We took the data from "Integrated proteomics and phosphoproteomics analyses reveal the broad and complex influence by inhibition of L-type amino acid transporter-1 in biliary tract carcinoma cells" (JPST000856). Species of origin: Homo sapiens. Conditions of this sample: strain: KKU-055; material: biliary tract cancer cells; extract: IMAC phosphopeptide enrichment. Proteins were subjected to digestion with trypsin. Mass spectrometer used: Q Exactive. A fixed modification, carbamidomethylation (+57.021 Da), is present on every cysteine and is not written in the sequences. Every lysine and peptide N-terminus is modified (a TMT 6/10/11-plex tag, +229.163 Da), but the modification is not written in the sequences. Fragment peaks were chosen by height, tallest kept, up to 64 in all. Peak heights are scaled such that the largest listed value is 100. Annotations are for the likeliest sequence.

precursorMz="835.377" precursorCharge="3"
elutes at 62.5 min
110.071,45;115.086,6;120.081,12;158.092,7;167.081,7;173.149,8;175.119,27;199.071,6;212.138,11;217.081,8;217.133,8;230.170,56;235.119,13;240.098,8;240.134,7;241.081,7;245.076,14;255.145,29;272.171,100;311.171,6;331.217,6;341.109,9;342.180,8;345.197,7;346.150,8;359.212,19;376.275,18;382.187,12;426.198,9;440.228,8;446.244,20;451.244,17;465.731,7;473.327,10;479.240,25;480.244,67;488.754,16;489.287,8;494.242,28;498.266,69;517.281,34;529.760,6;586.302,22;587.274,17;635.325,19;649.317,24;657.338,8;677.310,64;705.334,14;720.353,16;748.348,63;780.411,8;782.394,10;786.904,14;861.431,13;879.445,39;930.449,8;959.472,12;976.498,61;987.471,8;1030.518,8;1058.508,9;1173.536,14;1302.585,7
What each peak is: y2 at 272.171 | y4 at 498.266 | y8-NH3^2 at 480.244 | b4 at 677.310 | b5 at 748.348 | y8 at 976.498 | whole tag at 230.170 | imm H at 110.071 | y7 at 879.445 | b3 at 517.281 | y2-NH3 at 255.145 | y1 at 175.119 | int. PPFH at 479.240 | a4 at 649.317 | b2 at 446.244 | y5 at 635.325 | b1 at 359.212 | a5 at 720.353 | y8^2 at 488.754 | int. DE at 245.076 | int. PPFHPE at 705.334 | b10-H3PO4 at 1173.536 | int. HP at 235.119 | b6 at 861.431 | imm F at 120.081 | int. PFH at 382.187 | y8-NH3 at 959.472 | y6 at 782.394 | b9-H3PO4 at 1058.508 | b7-H3PO4 at 930.449 | int. PPF at 342.180 | int. DE-CO at 217.081 | a3 at 489.287 | y7^2 at 440.228 | b8-H3PO4 at 987.471 | b11-H3PO4 at 1302.585 | y1-NH3 at 158.092 | a1 at 331.217
Top candidate: ESACALS[+79.9663]GADEQPPFHPEPR
Assignment confidence: almost certain
Modified residues: phosphorylation on S7
Formula: C101[13C]4H160N28[15N]O38PS
Intensity explained: 78%
Backbone bonds with an ion: 13 of 19
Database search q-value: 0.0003
Species: Homo sapiens
Neutral mass: 2503.109 Da
Stretches of unproven order: S7-Q12, P17-E18